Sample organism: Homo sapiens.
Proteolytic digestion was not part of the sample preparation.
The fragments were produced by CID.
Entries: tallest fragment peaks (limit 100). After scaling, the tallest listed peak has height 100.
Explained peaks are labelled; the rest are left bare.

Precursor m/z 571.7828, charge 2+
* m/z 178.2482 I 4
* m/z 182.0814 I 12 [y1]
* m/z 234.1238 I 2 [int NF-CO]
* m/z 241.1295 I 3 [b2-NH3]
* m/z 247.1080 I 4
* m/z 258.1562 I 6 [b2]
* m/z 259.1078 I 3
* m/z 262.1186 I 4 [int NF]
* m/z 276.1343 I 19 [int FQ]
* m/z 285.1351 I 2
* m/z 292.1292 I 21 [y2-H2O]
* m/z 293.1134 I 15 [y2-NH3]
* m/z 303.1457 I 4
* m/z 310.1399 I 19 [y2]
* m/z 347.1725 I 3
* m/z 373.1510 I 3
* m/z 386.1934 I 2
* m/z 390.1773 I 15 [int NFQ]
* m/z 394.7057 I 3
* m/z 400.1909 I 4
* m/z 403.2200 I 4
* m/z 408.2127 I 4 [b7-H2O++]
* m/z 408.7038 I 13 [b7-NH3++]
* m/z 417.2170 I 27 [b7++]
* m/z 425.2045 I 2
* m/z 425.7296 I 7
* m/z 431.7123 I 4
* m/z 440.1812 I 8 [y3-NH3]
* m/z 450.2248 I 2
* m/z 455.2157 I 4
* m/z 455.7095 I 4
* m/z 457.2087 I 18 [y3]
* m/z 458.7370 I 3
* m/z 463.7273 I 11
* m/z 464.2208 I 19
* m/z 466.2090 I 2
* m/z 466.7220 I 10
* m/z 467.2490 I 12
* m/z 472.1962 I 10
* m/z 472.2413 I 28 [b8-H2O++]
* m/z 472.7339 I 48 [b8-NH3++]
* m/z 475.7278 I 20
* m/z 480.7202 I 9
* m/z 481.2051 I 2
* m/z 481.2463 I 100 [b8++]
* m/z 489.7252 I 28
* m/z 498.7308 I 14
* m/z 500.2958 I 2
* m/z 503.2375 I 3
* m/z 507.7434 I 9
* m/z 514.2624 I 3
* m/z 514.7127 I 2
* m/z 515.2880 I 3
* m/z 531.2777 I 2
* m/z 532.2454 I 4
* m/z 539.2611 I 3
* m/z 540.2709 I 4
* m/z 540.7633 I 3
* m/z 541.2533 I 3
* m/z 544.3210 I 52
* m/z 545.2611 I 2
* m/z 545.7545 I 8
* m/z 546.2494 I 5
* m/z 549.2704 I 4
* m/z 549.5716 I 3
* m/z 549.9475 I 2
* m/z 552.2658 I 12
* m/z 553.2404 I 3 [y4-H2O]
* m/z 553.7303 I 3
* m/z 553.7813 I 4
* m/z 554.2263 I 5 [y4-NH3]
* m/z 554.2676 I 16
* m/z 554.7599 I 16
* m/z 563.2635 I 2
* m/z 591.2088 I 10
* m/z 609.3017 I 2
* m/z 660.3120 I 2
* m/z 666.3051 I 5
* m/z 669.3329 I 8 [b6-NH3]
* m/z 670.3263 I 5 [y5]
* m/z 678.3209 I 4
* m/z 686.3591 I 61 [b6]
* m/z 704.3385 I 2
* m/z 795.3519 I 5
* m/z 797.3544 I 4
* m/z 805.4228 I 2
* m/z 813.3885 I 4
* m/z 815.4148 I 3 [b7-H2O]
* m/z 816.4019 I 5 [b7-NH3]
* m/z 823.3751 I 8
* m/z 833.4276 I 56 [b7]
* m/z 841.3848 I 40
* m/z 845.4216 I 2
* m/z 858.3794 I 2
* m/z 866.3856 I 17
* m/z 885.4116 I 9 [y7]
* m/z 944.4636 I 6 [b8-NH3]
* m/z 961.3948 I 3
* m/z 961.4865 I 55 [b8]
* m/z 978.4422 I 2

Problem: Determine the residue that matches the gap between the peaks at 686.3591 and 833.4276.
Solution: gap=147.0685; residue=phenylalanine (F); residue mass=147.0684

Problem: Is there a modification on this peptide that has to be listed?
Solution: No, nothing to report.

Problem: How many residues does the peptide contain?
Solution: The peptide has 9 residues.

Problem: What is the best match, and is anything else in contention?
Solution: TRTNVNFQY
Probability: 99%
Likely also present: ERFSGTYHF, charge 2, m/z 572.27; its peaks: y2 303.1457, y3 466.2090, b6 678.3209, b7 841.3848, y7 858.3794, b8 978.4422